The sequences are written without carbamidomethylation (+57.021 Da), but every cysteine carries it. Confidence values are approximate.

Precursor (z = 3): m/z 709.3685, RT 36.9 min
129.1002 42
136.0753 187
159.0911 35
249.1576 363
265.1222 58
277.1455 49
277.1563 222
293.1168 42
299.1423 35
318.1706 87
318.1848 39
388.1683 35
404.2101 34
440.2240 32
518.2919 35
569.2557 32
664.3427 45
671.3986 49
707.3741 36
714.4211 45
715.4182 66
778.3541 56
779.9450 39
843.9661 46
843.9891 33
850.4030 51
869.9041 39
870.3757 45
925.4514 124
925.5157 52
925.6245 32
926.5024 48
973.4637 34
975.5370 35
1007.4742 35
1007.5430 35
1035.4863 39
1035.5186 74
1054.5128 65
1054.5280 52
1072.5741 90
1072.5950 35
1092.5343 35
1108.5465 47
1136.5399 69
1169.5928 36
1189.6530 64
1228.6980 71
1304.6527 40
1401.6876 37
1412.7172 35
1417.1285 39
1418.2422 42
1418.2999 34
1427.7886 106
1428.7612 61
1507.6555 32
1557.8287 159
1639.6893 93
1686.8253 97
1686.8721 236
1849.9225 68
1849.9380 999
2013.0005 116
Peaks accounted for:
ion	m/z
Imm-Y	136.0753
a2	249.1576
b2	277.1563
b3	440.2240
y5	518.2919
b4	569.2557
y12++	671.3986
y7	714.4211
y9	975.5370
b8	1054.5280
y10	1072.5741
y11	1228.6980
y14	1557.8287
y15	1686.8721
y16	1849.9380
y17	2013.0005
Leading candidate: LYYEESLRPNFPVSIGNK (prob. 99%)
PTMs: none
Formula: C98H148N24O29
Monoisotopic mass: 2125.0844 Da
Error: -0.3 ppm
Explained intensity: 53%
Cleavages seen: 10 of 17

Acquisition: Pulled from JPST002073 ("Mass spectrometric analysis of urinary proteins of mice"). Biological source: Mus musculus. Recorded for this sample: material: urine. The protease here was trypsin. Spectra from TripleTOF 5600.